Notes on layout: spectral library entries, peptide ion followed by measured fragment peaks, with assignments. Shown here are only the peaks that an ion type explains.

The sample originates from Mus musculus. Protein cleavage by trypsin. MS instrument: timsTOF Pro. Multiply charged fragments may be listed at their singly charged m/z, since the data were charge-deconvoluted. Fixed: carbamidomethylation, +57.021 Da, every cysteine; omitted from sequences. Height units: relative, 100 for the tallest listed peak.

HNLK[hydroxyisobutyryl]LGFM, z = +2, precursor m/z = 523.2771
> pico 224.1149 intens. 1 (a2)
> pico 228.1335 intens. 1 (int(NL))
> pico 297.1287 intens. 8 (y2)
> pico 365.1910 intens. 7 (b3)
> pico 385.2461 intens. 1 (int(K[hydroxyisobutyryl]LG))
> pico 448.7530 intens. 4 (b7^2)
> pico 467.2310 intens. 6 (y4)
> pico 514.7638 intens. 1 (prec-NH3^2)
> pico 551.3283 intens. 5 (a4)
> pico 561.3138 intens. 2 (b4-H2O)
> pico 579.3239 intens. 30 (b4)
> pico 664.4099 intens. 5 (a5)
> pico 681.3629 intens. 3 (y5)
> pico 692.4067 intens. 34 (b5)
> pico 721.4338 intens. 3 (a6)
> pico 731.4130 intens. 10 (b6-H2O)
> pico 749.4293 intens. 100 (b6)
> pico 868.5080 intens. 7 (a7)
> pico 879.4665 intens. 4 (b7-NH3)
> pico 896.4984 intens. 57 (b7)
Reliability: strong, 90%

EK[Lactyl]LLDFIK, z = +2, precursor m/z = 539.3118
> pico 312.1555 intens. 41 (b2-H2O)
> pico 313.1356 intens. 4 (b2-NH3)
> pico 330.1717 intens. 11 (b2)
> pico 342.2054 intens. 3 (int(LLD))
> pico 425.2408 intens. 18 (b3-H2O)
> pico 443.2510 intens. 8 (b3)
> pico 474.7951 intens. 5 (y7^2)
> pico 522.2916 intens. 37 (y4)
> pico 556.3373 intens. 3 (b4)
> pico 635.3763 intens. 65 (y5)
> pico 653.3515 intens. 23 (b5-H2O)
> pico 748.4564 intens. 100 (y6)
> pico 801.4169 intens. 5 (b6-NH3)
> pico 818.4270 intens. 3 (b6)
> pico 931.5237 intens. 3 (b7)
> pico 948.5714 intens. 4 (y7)
> pico 1077.6213 intens. 43 (prec)
Reliability: strong, 90%